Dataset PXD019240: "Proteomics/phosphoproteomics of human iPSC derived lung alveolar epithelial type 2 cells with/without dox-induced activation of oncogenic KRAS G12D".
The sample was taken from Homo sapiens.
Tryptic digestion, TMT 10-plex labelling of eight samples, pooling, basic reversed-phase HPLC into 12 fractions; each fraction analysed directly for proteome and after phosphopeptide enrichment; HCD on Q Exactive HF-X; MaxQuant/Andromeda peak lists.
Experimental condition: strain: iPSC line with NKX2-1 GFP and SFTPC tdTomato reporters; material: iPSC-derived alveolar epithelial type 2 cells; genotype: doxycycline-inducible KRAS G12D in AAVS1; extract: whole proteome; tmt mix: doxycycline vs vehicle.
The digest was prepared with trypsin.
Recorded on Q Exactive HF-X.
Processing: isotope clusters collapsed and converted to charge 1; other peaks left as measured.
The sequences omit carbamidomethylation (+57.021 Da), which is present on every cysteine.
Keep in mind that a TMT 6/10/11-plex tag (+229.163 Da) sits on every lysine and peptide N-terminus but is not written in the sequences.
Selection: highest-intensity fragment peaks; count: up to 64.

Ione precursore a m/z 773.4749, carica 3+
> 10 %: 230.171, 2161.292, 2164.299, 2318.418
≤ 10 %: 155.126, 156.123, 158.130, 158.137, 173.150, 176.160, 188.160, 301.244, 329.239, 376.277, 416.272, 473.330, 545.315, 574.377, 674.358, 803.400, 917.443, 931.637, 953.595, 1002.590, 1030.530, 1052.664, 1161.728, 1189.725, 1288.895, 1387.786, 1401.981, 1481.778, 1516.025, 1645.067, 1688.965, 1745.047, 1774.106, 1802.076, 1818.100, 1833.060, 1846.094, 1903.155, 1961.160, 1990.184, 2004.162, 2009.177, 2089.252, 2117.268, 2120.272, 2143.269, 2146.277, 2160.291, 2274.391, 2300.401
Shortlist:
* VSEEENLKKTPK (prob. 99%)
Elemental formula: C92[13C]16H184N20[15N]4O30
Error: +0.0 ppm
Backbone bonds with an ion: 11 of 11
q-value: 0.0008
Taxon: Homo sapiens
Order not shown by the fragments: none
Interpreted peaks:
376.277	y1
473.330	y2
574.377	y3
931.637	y4
1288.895	y5
1401.981	y6
1516.025	y7
1645.067	y8
1774.106	y9
1903.155	y10
1990.184	y11
329.239	b1
416.272	b2
545.315	b3
674.358	b4
803.400	b5
917.443	b6
1030.530	b7
1387.786	b8
1745.047	b9
1846.094	b10
301.244	a1
1818.100	a10
2318.418	prec
230.171	whole tag